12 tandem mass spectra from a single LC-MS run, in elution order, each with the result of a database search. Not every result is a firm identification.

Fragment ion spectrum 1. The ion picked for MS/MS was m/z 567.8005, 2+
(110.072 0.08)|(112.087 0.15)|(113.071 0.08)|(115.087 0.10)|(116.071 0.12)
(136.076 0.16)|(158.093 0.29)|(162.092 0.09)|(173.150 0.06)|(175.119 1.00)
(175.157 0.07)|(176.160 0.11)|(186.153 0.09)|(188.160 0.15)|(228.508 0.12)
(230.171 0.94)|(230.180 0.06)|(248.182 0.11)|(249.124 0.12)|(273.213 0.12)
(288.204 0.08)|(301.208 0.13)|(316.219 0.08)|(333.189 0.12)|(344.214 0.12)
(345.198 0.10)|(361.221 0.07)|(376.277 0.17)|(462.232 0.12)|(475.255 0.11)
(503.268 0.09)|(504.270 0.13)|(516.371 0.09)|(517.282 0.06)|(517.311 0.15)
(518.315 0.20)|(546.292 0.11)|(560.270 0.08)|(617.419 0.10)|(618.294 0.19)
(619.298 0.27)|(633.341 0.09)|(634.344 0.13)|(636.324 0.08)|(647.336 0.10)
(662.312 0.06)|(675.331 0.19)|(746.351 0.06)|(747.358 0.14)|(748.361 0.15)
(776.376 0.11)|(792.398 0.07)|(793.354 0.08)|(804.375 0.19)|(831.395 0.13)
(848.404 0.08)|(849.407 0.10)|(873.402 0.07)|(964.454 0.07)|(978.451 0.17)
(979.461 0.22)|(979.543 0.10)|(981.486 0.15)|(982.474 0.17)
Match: [TMT6plex]-ASDDQTIR
Probability correct: 99%
Modifications: a TMT 6/10/11-plex tag on the N-terminus; Chemical formula: C43[13C]4H80N13[15N]O18; Matched intensity: 34%; Order taken from the database: S2-D3
Peak assignments: 175.119 y1 | 288.204 y2 | 517.311 y4 | 301.208 b1 | 503.268 b3 | 618.294 b4 | 746.351 b5 | 158.093 y1-17 | 273.213 a1 | 112.087 imm. R-17 | 230.171 tag ion

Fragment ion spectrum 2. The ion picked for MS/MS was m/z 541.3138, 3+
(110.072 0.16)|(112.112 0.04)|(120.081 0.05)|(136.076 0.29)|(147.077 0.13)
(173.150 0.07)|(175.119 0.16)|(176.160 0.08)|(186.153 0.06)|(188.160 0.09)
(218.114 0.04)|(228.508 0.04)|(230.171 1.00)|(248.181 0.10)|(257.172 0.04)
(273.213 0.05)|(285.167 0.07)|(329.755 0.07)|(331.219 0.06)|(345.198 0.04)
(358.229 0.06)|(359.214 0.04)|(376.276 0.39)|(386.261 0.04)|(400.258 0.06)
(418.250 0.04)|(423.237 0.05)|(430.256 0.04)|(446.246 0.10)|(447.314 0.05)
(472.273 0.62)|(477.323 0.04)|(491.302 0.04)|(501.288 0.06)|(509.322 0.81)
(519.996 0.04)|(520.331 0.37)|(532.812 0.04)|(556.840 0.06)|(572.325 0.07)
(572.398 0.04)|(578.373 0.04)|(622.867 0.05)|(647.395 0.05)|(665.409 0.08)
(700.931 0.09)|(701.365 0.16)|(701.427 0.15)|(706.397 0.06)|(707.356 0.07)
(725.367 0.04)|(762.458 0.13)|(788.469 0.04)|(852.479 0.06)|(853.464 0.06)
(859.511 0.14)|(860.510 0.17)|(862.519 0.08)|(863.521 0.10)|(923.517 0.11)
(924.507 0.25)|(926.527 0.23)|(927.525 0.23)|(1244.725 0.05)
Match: [TMT6plex]-QNPPPPPSTTK[TMT6plex]
Probability correct: 99%
Modifications: a TMT 6/10/11-plex tag on the N-terminus and a TMT 6/10/11-plex tag on K11; Chemical formula: C67[13C]8H122N16[15N]2O21; Matched intensity: 32%; Order taken from the database: none
Peak assignments: 376.276 y1 | 477.323 y2 | 578.373 y3 | 665.409 y4 | 762.458 y5 | 859.511 y6 | 430.256 y6^2 | 358.229 b1 | 472.273 b2 | 647.395 y4-18 | 230.171 tag ion

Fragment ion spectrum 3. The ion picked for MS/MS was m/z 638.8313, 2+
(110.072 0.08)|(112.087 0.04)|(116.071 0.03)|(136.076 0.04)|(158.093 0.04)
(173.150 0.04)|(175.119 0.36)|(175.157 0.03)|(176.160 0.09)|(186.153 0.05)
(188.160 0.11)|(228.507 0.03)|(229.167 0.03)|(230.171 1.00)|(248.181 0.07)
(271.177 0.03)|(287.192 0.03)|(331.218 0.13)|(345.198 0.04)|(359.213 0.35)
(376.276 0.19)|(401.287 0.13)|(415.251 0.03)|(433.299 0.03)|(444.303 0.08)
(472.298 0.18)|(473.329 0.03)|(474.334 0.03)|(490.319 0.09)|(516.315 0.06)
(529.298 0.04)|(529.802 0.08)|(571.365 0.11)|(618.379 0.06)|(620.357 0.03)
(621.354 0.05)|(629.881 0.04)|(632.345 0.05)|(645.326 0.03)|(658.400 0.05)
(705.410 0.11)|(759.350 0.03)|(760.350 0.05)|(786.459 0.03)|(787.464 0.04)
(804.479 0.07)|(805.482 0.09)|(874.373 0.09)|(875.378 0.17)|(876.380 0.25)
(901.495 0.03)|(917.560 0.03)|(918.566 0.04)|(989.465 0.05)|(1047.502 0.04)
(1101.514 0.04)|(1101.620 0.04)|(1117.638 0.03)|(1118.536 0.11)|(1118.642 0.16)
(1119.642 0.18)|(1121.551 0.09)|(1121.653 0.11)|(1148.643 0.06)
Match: [TMT6plex]-GQNDDDLIR selected as M+2
Probability correct: 80%
Peak assignments: 175.119 y1 | 401.287 y3 | 516.315 y4 | 287.192 b1 | 415.251 b2 | 529.298 b3 | 759.350 b5 | 874.373 b6 | 158.093 y1-17 | 271.177 y2-17 | 112.087 imm. R-17 | 230.171 tag ion | 760.350 b5+i | 875.378 b6+i | 876.380 b6+2i

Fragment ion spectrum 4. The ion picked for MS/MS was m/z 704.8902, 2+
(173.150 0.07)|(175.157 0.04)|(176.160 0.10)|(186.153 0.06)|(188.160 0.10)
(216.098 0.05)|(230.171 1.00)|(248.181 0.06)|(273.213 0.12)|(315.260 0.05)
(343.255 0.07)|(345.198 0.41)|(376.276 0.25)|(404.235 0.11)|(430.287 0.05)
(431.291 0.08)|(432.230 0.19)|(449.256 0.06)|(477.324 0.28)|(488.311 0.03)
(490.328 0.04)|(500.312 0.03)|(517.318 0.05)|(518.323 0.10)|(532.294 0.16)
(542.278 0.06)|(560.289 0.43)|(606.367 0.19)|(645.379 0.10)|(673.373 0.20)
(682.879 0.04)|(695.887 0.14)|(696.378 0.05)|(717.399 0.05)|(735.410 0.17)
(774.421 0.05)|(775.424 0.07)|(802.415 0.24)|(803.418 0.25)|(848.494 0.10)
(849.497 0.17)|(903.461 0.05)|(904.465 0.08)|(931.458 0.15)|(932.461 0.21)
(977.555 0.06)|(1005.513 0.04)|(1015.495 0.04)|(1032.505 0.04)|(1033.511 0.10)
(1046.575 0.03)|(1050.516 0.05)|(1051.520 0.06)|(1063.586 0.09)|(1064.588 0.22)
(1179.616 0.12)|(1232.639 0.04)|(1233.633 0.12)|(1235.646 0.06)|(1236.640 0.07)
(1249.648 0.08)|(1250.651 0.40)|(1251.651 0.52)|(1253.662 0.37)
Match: [TMT6plex]-DSQLEETK[TMT6plex] selected as M+1
Probability correct: 99%
Modifications: a TMT 6/10/11-plex tag on the N-terminus and a TMT 6/10/11-plex tag on K8; Chemical formula: C54[13C]8H104N12[15N]2O22; Matched intensity: 61%; Order taken from the database: none
Peak assignments: 376.276 y1 | 477.324 y2 | 606.367 y3 | 735.410 y4 | 848.494 y5 | 1063.586 y7 | 532.294 y7^2 | 345.198 b1 | 432.230 b2 | 560.289 b3 | 673.373 b4 | 802.415 b5 | 931.458 b6 | 1032.505 b7 | 717.399 y4-18 | 542.278 b3-18 | 404.235 a2 | 645.379 a4 | 774.421 a5 | 903.461 a6 | 230.171 tag ion | 775.424 a5+i | 803.418 b5+i | 849.497 y5+i | 904.465 a6+i | 932.461 b6+i | 1033.511 b7+i | 1064.588 y7+i

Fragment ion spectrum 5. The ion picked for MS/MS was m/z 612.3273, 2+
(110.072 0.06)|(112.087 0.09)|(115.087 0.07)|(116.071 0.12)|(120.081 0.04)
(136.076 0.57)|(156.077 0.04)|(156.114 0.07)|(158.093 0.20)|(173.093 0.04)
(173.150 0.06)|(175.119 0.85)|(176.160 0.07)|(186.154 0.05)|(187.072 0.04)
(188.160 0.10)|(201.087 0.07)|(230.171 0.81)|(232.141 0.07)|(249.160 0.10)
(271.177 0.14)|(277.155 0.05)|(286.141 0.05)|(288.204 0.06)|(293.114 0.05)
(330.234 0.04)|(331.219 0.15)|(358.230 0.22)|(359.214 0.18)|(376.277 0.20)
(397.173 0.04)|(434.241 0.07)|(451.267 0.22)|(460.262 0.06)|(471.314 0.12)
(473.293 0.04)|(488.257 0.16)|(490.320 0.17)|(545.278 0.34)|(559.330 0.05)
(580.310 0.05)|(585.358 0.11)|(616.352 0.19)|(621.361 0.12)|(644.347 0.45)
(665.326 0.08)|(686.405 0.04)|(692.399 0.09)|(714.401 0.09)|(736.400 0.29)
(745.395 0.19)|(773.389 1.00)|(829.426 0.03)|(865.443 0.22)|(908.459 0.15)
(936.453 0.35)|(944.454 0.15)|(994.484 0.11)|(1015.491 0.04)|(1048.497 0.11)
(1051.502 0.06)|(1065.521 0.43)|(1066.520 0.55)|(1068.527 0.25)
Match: [TMT6plex]-EEGVEYLR
Probability correct: 99%
Modifications: a TMT 6/10/11-plex tag on the N-terminus; Chemical formula: C51[13C]4H87N12[15N]O18; Matched intensity: 64%; Order taken from the database: none
Peak assignments: 175.119 y1 | 288.204 y2 | 451.267 y3 | 580.310 y4 | 736.400 y6 | 865.443 y7 | 359.214 b1 | 488.257 b2 | 545.278 b3 | 644.347 b4 | 773.389 b5 | 936.453 b6 | 158.093 y1-17 | 271.177 y2-17 | 434.241 y3-17 | 331.219 a1 | 460.262 a2 | 616.352 a4 | 745.395 a5 | 908.459 a6 | 187.072 internal EG | 249.160 internal YL-28 | 277.155 internal YL | 286.141 internal EGV | 293.114 internal EY | 112.087 imm. R-17 | 136.076 imm. Y | 230.171 tag ion

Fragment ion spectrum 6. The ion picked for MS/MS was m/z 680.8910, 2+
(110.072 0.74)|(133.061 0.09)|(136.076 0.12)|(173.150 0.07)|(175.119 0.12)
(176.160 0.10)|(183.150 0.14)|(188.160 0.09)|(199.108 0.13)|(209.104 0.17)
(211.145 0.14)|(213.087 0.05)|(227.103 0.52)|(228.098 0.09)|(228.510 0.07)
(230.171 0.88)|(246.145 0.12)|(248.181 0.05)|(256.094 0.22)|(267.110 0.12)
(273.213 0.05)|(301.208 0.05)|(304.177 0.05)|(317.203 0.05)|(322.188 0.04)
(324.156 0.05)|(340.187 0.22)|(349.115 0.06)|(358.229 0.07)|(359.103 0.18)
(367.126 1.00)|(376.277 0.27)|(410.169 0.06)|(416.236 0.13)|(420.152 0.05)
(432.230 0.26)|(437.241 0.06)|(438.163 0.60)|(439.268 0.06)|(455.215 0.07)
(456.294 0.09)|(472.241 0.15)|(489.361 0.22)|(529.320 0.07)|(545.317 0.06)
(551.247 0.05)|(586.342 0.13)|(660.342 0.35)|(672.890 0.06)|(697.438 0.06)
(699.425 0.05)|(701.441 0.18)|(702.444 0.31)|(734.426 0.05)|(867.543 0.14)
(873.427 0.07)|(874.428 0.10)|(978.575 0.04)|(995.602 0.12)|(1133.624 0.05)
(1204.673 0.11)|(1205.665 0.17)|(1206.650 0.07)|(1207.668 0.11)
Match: [TMT6plex]-SDIDPDLK[TMT6plex]
Probability correct: 80%
Peak assignments: 376.277 y1 | 489.361 y2 | 701.441 y4 | 317.203 b1 | 432.230 b2 | 545.317 b3 | 660.342 b4 | 230.171 tag ion

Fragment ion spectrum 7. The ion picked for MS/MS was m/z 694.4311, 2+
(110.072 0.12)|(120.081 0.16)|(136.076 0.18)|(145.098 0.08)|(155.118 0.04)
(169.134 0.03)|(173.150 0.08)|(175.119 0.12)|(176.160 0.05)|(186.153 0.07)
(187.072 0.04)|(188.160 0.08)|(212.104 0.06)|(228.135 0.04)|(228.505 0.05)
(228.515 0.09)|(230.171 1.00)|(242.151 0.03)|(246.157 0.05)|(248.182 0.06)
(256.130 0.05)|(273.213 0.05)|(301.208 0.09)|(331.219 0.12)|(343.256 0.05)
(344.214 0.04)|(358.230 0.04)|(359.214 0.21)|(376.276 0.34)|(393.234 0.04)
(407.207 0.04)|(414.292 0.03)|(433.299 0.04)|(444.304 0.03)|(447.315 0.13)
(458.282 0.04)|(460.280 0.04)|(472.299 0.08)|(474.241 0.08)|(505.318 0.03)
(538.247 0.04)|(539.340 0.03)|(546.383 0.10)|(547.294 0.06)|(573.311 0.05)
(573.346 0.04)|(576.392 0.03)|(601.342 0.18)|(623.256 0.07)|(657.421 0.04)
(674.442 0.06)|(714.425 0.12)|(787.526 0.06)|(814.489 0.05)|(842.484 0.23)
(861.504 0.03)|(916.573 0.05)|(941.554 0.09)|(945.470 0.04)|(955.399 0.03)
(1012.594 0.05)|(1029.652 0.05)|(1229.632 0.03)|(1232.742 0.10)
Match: [TMT6plex]-ELELQVAK[TMT6plex]
Probability correct: 99%
Modifications: a TMT 6/10/11-plex tag on the N-terminus and a TMT 6/10/11-plex tag on K8; Chemical formula: C57[13C]8H112N12[15N]2O18; Matched intensity: 54%; Order taken from the database: none
Peak assignments: 376.276 y1 | 447.315 y2 | 546.383 y3 | 674.442 y4 | 787.526 y5 | 916.573 y6 | 1029.652 y7 | 359.214 b1 | 472.299 b2 | 601.342 b3 | 714.425 b4 | 842.484 b5 | 941.554 b6 | 1012.594 b7 | 657.421 y4-17 | 331.219 a1 | 444.304 a2 | 573.346 a3 | 814.489 a5 | 230.171 tag ion

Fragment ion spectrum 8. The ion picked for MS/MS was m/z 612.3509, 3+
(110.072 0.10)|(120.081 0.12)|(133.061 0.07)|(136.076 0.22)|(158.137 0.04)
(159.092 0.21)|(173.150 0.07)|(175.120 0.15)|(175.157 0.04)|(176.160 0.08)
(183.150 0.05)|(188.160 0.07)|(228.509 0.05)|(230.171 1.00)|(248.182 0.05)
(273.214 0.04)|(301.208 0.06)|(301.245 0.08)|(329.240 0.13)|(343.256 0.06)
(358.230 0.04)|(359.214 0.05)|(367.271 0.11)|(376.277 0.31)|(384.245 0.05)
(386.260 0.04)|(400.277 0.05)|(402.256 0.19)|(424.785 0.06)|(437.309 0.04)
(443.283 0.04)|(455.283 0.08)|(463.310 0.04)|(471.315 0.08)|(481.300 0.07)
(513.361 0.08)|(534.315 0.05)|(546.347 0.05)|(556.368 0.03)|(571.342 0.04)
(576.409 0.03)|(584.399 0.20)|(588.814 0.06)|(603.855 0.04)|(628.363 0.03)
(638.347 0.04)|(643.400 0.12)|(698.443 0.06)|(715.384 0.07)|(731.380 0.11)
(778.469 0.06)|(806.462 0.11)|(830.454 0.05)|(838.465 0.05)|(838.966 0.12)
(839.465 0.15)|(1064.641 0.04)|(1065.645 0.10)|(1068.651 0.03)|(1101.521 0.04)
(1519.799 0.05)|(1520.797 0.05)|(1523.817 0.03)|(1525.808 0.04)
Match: [TMT6plex]-VNQGWGDDK[TMT6plex]K[TMT6plex] selected as M+1
Probability correct: 99%
Modifications: a TMT 6/10/11-plex tag on the N-terminus, a TMT 6/10/11-plex tag on K9 and a TMT 6/10/11-plex tag on K10; Chemical formula: C73[13C]12H135N18[15N]3O23; Matched intensity: 36%; Order taken from the database: W5-D7
Peak assignments: 376.277 y1 | 367.271 y2^2 | 424.785 y3^2 | 603.855 y6^2 | 329.240 b1 | 443.283 b2 | 571.342 b3 | 628.363 b4 | 1101.521 b8 | 301.245 a1 | 159.092 imm. W | 230.171 tag ion

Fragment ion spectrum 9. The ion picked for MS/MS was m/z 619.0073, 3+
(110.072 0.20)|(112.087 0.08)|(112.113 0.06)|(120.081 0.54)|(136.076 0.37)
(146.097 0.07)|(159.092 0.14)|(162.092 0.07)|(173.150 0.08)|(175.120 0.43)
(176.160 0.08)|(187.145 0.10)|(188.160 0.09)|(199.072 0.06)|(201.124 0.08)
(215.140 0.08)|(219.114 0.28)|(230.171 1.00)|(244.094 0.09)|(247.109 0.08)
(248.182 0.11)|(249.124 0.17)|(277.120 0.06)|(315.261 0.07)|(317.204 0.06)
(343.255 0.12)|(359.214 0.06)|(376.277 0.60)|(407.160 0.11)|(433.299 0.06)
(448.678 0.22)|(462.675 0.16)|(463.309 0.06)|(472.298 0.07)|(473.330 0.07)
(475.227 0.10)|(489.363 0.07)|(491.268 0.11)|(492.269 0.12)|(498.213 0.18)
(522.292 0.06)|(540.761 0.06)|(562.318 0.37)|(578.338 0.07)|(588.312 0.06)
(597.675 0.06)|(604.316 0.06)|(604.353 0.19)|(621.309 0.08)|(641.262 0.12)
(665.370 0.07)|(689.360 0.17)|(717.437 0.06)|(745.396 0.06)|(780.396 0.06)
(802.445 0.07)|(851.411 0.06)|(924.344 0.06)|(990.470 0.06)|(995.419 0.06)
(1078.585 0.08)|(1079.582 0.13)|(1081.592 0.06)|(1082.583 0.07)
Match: [TMT6plex]-SSSLIQDLDSSDK[TMT6plex] selected as M+2
Probability correct: 90%
Modifications: a TMT 6/10/11-plex tag on the N-terminus and a TMT 6/10/11-plex tag on K13; Chemical formula: C72[13C]8H135N17[15N]2O30; Matched intensity: 25%; Order taken from the database: Q6-L8, S11-D12
Peak assignments: 376.277 y1 | 578.338 y3 | 665.370 y4 | 780.396 y5 | 317.204 b1 | 491.268 b3 | 604.353 b4 | 717.437 b5 | 230.171 tag ion

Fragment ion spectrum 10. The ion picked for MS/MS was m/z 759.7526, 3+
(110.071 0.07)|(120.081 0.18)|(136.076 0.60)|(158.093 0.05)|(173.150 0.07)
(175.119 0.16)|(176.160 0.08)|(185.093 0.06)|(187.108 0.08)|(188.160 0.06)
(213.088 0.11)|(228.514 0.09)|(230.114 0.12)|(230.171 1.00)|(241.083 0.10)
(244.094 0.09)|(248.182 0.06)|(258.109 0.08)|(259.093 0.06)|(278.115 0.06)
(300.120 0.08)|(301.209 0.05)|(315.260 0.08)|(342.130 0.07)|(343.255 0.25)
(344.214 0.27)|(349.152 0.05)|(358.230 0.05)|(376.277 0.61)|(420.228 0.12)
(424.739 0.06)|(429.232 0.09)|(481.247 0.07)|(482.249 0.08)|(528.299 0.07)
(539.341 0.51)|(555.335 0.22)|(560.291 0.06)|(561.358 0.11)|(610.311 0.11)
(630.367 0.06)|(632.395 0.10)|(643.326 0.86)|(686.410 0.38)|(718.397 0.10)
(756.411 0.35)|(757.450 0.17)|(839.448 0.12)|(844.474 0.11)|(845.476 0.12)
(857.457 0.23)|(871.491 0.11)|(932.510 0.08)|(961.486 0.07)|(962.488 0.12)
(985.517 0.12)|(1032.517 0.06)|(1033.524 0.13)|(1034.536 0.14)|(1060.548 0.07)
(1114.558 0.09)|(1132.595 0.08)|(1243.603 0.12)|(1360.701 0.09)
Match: [TMT6plex]-IPDYQDAVIVSPDAGGAK[TMT6plex] selected as M+3
Probability correct: 99%
Modifications: a TMT 6/10/11-plex tag on the N-terminus and a TMT 6/10/11-plex tag on K18; Chemical formula: C96[13C]8H166N22[15N]2O32; Matched intensity: 40%; Order taken from the database: P2-D3, Q5-D6, V8-S11, P12-D13, G15-A17
Peak assignments: 376.277 y1 | 561.358 y4 | 632.395 y5 | 844.474 y7 | 343.255 b1 | 555.335 b3 | 718.397 b4 | 961.486 b6 | 1032.517 b7 | 1114.558 b8-17 | 315.260 a1 | 244.094 internal DAG | 300.120 internal SPD | 136.076 imm. Y | 230.171 tag ion | 845.476 y7+i | 962.488 b6+i | 1033.524 b7+i | 1034.536 b7+2i

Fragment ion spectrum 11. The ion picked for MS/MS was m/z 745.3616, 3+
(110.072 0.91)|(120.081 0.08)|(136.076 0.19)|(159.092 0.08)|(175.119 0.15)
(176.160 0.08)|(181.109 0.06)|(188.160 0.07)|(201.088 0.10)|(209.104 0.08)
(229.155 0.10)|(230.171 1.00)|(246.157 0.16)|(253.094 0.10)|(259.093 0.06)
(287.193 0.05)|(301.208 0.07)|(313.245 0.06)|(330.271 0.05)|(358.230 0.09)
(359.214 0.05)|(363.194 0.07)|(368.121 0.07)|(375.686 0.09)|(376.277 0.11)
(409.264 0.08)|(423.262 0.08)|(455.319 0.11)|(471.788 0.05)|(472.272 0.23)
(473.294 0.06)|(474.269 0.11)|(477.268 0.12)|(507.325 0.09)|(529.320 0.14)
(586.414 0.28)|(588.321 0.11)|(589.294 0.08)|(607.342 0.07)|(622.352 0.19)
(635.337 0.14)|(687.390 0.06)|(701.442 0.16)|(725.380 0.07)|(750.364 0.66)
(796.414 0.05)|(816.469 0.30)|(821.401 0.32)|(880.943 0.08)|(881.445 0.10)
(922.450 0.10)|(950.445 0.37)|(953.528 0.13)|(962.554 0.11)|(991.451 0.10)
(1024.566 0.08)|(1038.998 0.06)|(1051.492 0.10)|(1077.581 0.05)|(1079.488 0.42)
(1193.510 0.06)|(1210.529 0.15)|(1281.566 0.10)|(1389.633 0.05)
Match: [TMT6plex]-GANYDAEEMAHDDK[TMT6plex]PL
Probability correct: 99%
Modifications: a TMT 6/10/11-plex tag on the N-terminus and a TMT 6/10/11-plex tag on K14; Chemical formula: C90[13C]8H150N22[15N]2O33S; Matched intensity: 73%; Order taken from the database: P15-L16
Peak assignments: 229.155 y2 | 586.414 y3 | 701.442 y4 | 816.469 y5 | 953.528 y6 | 477.268 y6^2 | 1024.566 y7 | 287.193 b1 | 358.230 b2 | 472.272 b3 | 635.337 b4 | 750.364 b5 | 821.401 b6 | 950.445 b7 | 1079.488 b8 | 1210.529 b9 | 1281.566 b10 | 1193.510 b9-17 | 607.342 a4 | 922.450 a7 | 1051.492 a8 | 181.109 internal AH-28 | 201.088 internal AE | 209.104 internal AH | 253.094 internal HD | 259.093 internal EE | 368.121 internal HDD | 455.319 internal K[TMT6plex]P | 473.294 internal DK[TMT6plex] | 588.321 internal DDK[TMT6plex] | 725.380 internal HDDK[TMT6plex] | 110.072 imm. H | 136.076 imm. Y | 230.171 tag ion

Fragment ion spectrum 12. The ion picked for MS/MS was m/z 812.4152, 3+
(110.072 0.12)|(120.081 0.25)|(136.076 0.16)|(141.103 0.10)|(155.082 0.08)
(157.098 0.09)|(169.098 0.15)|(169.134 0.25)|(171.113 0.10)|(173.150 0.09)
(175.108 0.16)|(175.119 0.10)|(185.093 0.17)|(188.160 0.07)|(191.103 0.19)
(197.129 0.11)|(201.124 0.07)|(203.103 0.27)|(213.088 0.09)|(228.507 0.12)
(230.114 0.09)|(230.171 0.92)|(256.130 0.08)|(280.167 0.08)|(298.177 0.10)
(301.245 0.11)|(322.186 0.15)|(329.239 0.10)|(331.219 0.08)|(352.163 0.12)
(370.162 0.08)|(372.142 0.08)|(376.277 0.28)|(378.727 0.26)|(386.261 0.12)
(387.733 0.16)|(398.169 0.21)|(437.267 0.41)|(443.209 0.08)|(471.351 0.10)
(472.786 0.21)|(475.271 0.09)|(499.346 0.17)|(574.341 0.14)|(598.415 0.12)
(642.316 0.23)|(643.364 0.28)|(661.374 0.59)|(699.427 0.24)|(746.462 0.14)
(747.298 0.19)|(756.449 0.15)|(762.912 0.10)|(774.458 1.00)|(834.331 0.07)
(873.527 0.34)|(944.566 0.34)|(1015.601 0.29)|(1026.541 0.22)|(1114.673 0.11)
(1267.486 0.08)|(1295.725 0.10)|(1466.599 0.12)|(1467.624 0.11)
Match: [TMT6plex]-TGSVSIVAAVSPAGGDFSDPVTTA
Probability correct: 90%
Modifications: a TMT 6/10/11-plex tag on the N-terminus; Chemical formula: C103[13C]4H172N25[15N]O38; Matched intensity: 46%; Order taken from the database: G2-S3, S11-T22, T23-A24
Peak assignments: 191.103 y2 | 331.219 b1 | 475.271 b3 | 574.341 b4 | 661.374 b5 | 774.458 b6 | 873.527 b7 | 944.566 b8 | 1015.601 b9 | 1114.673 b10 | 643.364 b5-18 | 756.449 b6-18 | 746.462 a6 | 256.130 internal SPA | 280.167 internal PVT-18 | 298.177 internal PVT | 398.169 internal PAGGD | 120.081 imm. F | 230.171 tag ion

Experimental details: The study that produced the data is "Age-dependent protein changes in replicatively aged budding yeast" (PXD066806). This one is from Saccharomyces cerevisiae. The study asks which nuclear proteins change in abundance in the earliest stages of replicative aging in budding yeast. Nuclei from young daughter cells (about 0-2 generations) and moderately aged mother cells (about 6-7 generations) from mini-chemostat aging devices were compared by TMT proteomics, with 5 biological replicates per group multiplexed together. Sample details: strain: BY4743 (diploid); material: isolated nuclei. Proteolysis: trypsin. The mass spectrometer used for acquisition was Q Exactive.